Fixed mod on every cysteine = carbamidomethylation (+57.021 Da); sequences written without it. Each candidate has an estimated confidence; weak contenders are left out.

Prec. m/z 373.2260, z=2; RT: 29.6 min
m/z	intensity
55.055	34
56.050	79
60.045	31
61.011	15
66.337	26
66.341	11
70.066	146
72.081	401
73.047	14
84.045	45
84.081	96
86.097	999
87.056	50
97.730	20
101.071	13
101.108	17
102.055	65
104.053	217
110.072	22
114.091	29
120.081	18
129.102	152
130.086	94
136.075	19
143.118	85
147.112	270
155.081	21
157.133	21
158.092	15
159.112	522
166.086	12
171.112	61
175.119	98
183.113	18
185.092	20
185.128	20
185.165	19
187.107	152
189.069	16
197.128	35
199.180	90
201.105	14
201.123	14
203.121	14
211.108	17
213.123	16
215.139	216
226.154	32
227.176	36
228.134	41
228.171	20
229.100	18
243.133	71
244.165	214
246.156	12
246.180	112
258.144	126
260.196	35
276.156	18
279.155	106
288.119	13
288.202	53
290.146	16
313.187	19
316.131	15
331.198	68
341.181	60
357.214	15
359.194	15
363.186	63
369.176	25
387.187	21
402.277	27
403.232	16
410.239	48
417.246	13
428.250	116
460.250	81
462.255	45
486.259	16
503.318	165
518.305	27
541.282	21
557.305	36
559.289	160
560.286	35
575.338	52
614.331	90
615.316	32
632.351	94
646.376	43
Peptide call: VAIVSEK - 90%; LGSLDLK - 5%
Modified residues: none | Calculated mass: 744.4382 Da | Share of listed intensity explained: 40% | Cleavages seen: 6 of 6 | Measured neutral mass: 744.437 Da
Matched peaks (best match): y1 = 147.112; y2 = 276.156; y3 = 363.186; y4 = 462.255; y5 = 575.338; y6 = 646.376; b2 = 171.112; y1-H2O = 129.102; y1-NH3 = 130.086; y2-H2O = 258.144; a2 = 143.118; Imm-S = 60.045; Imm-V = 72.081; Imm-E-H2O = 84.045; Imm-K-NH3 = 84.081; Imm-L/I = 86.097; Imm-K = 101.108; Imm-E = 102.055

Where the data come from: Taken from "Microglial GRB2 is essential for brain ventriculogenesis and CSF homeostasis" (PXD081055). The sample comes from Mus musculus. Sample conditions: material: whole brain; genotype: wild type (Grb2 fl/fl control). Digestion enzyme: trypsin. Fragment spectra were generated by HCD and measured on Q Exactive Plus.